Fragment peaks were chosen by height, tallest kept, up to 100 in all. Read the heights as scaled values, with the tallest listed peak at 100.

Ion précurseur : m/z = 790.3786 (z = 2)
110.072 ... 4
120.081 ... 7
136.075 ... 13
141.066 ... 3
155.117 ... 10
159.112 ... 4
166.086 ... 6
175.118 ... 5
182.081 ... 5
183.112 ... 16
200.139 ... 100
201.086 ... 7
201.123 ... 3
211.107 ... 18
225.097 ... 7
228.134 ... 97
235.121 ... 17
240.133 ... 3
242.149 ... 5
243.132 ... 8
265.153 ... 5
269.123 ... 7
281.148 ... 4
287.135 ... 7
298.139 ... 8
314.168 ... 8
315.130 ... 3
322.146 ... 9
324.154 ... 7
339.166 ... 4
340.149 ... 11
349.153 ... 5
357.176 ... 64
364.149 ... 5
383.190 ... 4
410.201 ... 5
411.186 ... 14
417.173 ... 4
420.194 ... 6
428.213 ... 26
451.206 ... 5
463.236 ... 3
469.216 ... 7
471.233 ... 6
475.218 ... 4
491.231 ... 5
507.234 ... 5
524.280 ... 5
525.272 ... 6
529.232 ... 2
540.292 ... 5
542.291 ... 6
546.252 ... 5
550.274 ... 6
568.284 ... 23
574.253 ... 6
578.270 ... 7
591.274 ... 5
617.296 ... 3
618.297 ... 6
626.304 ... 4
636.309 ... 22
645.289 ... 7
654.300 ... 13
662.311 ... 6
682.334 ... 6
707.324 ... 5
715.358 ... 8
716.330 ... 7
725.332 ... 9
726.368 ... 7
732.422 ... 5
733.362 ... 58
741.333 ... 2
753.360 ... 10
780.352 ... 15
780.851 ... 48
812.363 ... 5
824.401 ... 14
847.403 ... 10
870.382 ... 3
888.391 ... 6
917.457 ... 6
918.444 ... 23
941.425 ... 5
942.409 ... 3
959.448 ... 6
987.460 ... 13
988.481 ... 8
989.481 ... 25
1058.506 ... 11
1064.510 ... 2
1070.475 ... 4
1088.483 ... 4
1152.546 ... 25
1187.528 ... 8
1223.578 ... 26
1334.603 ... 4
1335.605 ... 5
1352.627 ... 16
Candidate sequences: {"NLEAYAANPHSFVF": "99%"}
Formula: C74H102N18O21; Precursor error: -2.6 ppm; Protein: Suppressor of SWI4 1 homolog (PPAN, Q9NQ55); Position in protein: 21-34; Measured neutral mass: 1578.743 Da; Order not fixed by the main ion series: N1-L2, A7-P9, H10-F12
Identified fragments: 110.07 [H immonium] | 120.08 [F immonium] | 136.08 [Y immonium] | 166.09 [y1] | 200.14 [a2] | 201.09 [int EA] | 211.11 [b2-NH3] | 225.10 [int HS] | 228.13 [b2] | 235.12 [int PH] | 243.13 [int LE] | 265.15 [y2] | 314.17 [int LEA] | 339.17 [b3-H2O] | 340.15 [b3-NH3] | 357.18 [b3] | 364.15 [int EAY] | 410.20 [b4-H2O] | 411.19 [b4-NH3] | 428.21 [b4] | 451.21 [y8-NH3++] | 469.22 [int PHSF] | 471.23 [int HSFV] | 568.28 [int PHSFV] | 574.25 [b5-NH3] | 591.27 [b5] | 618.30 [y5-H2O] | 636.31 [y5] | 645.29 [b6-NH3] | 662.31 [b6] | 715.36 [y6-H2O] | 716.33 [b7-NH3] | 918.44 [y8] | 989.48 [y9] | 1152.55 [y10] | 1223.58 [y11] | 1334.60 [y12-H2O] | 1335.61 [y12-NH3] | 1352.63 [y12]

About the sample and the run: Taxonomy: Homo sapiens. Fragmentation | HCD.